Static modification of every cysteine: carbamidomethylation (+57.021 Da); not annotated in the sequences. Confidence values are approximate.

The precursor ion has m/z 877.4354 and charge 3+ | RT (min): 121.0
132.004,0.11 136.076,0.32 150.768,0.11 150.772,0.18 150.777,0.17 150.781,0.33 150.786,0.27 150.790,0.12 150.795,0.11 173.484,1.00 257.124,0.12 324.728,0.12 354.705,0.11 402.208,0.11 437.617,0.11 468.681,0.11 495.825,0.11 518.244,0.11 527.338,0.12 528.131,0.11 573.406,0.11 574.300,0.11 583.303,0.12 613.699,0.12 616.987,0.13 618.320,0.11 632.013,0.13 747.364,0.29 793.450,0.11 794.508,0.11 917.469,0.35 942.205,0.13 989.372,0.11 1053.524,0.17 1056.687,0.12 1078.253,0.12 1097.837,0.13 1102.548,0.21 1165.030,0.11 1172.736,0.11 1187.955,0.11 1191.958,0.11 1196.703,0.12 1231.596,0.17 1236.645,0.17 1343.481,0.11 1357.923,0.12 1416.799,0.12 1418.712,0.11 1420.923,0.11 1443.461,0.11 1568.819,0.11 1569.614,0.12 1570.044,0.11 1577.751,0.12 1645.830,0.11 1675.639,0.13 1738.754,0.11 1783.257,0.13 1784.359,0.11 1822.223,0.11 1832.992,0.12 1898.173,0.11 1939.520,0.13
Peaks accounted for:
618.32 y5
747.36 y6 +E
917.47 y8 +GL
1102.55 y10 +GQ
1231.60 y11 +E
1236.65 b13
136.08 imm. Y
Putative peptide: FGGAAAGPFYLLAYEGQGLEDNTLR (good)
Modifications: none
Formula: C120H176N30O37
Cleavages seen: 6 of 24
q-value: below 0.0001
From protein: Pherophorin domain-containing protein (CHLRE_06g308050v5, A0A2K3DRG8)
Location: 185-209
Stretches of unproven order: F1-A13, G16-Q17, G18-L19, D21-R25

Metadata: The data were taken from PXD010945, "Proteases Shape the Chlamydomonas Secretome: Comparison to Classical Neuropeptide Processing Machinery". The biological source of the sample is Chlamydomonas reinhardtii. The sample: material: soluble secretome of mating gametes; extract: SDS-PAGE gel slice, tryptic digest. Enzymatic digestion was performed using trypsin. Spectra from Orbitrap Fusion, fragmentation method HCD.